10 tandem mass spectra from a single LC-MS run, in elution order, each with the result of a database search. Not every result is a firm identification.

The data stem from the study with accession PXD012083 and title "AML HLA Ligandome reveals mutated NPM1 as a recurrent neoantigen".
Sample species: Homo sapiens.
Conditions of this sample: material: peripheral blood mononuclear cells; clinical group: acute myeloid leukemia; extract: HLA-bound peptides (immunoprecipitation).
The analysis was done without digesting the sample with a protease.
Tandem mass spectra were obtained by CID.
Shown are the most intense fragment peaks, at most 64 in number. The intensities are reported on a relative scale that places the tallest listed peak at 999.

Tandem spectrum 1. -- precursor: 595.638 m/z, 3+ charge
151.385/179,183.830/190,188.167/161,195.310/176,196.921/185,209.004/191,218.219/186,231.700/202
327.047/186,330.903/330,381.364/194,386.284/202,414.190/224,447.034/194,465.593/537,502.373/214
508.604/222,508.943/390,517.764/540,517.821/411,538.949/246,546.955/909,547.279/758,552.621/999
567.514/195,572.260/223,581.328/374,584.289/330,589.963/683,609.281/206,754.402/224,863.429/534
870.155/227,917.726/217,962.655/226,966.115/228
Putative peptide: no reliable match
Measured neutral mass: 1783.892 Da

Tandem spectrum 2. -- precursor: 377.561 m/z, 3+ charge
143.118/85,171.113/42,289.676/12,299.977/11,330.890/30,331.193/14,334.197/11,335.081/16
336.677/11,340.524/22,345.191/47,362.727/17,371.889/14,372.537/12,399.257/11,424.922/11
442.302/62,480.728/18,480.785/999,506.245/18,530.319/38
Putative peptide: AVYRAQPVVK, 90%
Mods: none | Matched intensity: 87% | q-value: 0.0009 | From protein: Integrin alpha-IIb (ITGA2B, P08514) | Measured neutral mass: 1129.661 Da
Peak annotations: y8++ = 480.785 | a2+ = 143.118 | y4+ = 442.302 | b6++ = 345.191 | b2+ = 171.113 | y9++ = 530.319 | precursor-NH3+++ = 371.889 | y7++ = 399.257 | b6-NH3++ = 336.677

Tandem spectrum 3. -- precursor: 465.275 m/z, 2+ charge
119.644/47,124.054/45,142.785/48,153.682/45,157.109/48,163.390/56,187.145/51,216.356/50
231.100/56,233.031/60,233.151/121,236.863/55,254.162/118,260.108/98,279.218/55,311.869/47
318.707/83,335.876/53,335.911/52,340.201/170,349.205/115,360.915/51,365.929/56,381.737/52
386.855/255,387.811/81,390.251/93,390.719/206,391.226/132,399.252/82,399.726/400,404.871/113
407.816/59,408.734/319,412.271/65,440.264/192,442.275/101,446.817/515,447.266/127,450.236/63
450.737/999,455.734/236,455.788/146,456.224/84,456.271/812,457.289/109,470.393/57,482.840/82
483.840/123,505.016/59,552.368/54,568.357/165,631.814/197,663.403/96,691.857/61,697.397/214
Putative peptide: RPSVKETL, 75%; alternatively none of these, 25%
Measured neutral mass: 928.535 Da
Peak annotations: precursor-H2O++ = 456.271 | b7++ = 399.726 | b6+ = 697.397 | b7-H2O++ = 390.719 | b4+ = 440.264 | b6-H2O++ = 340.201 | b5+ = 568.357 | y2+ = 233.151 | b2+ = 254.162 | b6++ = 349.205 | a4+ = 412.271

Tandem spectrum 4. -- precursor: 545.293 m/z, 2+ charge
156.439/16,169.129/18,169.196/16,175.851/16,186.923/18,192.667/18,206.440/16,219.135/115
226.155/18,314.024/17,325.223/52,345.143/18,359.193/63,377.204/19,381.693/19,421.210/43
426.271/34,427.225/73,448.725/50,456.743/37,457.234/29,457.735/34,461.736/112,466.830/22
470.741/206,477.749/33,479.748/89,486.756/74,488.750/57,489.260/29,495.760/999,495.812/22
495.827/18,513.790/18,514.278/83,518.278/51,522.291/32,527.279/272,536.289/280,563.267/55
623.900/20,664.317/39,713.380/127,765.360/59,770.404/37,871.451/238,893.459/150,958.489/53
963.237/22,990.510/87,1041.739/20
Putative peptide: VPKTTGEGTSL, 99%
Mods: none | Matched intensity: 71% | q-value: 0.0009 | From protein: DNA replication licensing factor MCM6 (MCM6, Q14566) | Measured neutral mass: 1088.571 Da
Peak annotations: y10++ = 495.760 | precursor-H2O++ = 536.289 | b9+ = 871.451 | b10-H2O++ = 470.741 | y9+ = 893.459 | b7+ = 713.380 | y2+ = 219.135 | b10++ = 479.748 | y10+ = 990.510 | y10-H2O++ = 486.756 | b9-H2O++ = 427.225 | y4-H2O+ = 359.193 | y8+ = 765.360 | y6+ = 563.267 | b10+ = 958.489 | b3+ = 325.223 | y7+ = 664.317 | b8+ = 770.404 | b4+ = 426.271 | y4+ = 377.204 | internal-PK = 226.155 | internal-TGEG = 345.143

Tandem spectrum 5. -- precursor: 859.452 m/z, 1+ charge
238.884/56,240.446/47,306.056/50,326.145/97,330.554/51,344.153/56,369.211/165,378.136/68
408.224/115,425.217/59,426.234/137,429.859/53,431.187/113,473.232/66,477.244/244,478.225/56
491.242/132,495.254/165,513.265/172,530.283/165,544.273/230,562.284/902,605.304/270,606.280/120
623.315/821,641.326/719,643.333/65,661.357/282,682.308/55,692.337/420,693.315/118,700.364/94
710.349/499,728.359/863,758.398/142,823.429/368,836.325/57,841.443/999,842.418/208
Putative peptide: TPVAGSQSL, 99%
Mods: none | Matched intensity: 73% | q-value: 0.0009 | From protein: Serine/arginine repetitive matrix protein 2 (SRRM2, Q9UQ35) | Measured neutral mass: 858.445 Da
Peak annotations: precursor-H2O+ = 841.443 | y6+ = 562.284 | b8+ = 728.359 | b7-H2O+ = 623.315 | b7+ = 641.326 | b8-H2O+ = 710.349 | y7+ = 661.357 | y6-H2O+ = 544.273 | precursor-NH3+ = 842.418 | b6+ = 513.265 | b6-H2O+ = 495.254 | b4+ = 369.211 | y8+ = 758.398 | b5+ = 426.234 | y5+ = 491.242 | b5-H2O+ = 408.224 | a8+ = 700.364 | y5-H2O+ = 473.232 | y7-H2O+ = 643.333

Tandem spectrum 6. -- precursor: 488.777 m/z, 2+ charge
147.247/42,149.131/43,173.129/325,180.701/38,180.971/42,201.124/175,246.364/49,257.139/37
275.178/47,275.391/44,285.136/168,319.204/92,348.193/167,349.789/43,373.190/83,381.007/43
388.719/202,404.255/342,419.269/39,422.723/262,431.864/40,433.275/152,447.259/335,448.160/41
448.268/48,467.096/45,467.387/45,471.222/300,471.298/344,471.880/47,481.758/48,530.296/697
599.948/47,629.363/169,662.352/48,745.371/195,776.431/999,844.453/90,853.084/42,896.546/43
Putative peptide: unidentified
Measured neutral mass: 975.539 Da

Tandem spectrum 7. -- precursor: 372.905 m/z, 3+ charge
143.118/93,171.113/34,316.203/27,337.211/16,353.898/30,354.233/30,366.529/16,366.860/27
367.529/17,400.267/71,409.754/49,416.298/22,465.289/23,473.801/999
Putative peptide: GLFNRIIRK, 90%
Mods: none | Matched intensity: 91% | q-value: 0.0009 | From protein: RNA cytidine acetyltransferase (NAT10, Q9H0A0) | Measured neutral mass: 1115.693 Da
Peak annotations: y7++ = 473.801 | a2+ = 143.118 | y6++ = 400.267 | b2+ = 171.113 | y8+++ 13C = 354.233 | y8+++ = 353.898 | y7+++ = 316.203 | y7-NH3++ = 465.289 | y3+ = 416.298

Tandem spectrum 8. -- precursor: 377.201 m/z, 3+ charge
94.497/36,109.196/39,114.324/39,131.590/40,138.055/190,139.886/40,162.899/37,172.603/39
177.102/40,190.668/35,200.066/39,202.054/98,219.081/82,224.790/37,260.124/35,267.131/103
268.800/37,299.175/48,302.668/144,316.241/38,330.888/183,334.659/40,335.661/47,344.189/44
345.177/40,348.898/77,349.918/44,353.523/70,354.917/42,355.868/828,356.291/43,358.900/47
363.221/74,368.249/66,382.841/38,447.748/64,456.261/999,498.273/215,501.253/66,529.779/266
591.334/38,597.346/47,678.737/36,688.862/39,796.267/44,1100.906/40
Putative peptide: AM[Oxidation]WKVGFFK, 99%
Mods: oxidation on M2 | Matched intensity: 60% | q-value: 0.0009 | From protein: Integrin alpha-IIb (ITGA2B, P08514) | Measured neutral mass: 1128.581 Da
Peak annotations: y7++ = 456.261 | precursor-CH4SO+++ = 355.868 | y8++ = 529.779 | y4+ = 498.273 | b4++ = 267.131 | b2+ = 219.081 | y6++ = 363.221 | y8+++ = 353.523 | y7-NH3++ = 447.748 | y5++ = 299.175 | y5+ = 597.346 | b6++ = 345.177

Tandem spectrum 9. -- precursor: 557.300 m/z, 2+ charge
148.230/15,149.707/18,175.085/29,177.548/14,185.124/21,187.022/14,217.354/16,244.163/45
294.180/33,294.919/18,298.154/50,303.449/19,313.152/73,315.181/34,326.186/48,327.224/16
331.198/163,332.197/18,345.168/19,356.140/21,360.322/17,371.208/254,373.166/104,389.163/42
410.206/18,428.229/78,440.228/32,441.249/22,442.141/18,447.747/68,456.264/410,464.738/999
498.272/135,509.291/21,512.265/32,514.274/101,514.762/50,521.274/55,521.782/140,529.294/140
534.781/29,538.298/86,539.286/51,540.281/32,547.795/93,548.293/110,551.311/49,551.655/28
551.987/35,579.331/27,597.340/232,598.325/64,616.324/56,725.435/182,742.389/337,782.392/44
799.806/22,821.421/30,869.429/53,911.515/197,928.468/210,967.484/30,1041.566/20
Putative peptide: AMWKVGFFK, 99%
Mods: none | Matched intensity: 32% | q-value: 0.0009 | From protein: Integrin alpha-IIb (ITGA2B, P08514) | Measured neutral mass: 1112.585 Da
Peak annotations: y7++ = 456.264 | y5+ = 597.340 | y7+ = 911.515 | y6+ = 725.435 | y8++ = 521.782 | y4+ = 498.272 | precursor-H2O++ = 548.293 | y7-NH3++ = 447.747 | b5-H2O+ = 598.325 | b5+ = 616.324 | b3+ = 389.163 | y2+ = 294.180 | b8+ = 967.484 | y3+ = 441.249

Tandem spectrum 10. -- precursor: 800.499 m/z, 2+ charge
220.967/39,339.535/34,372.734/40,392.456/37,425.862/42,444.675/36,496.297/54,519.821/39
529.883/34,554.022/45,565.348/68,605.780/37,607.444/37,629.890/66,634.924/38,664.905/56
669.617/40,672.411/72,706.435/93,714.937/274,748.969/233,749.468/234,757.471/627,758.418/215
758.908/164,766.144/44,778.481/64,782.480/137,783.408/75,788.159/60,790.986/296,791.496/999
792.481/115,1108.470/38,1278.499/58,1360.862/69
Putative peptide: no reliable match
Measured neutral mass: 1598.983 Da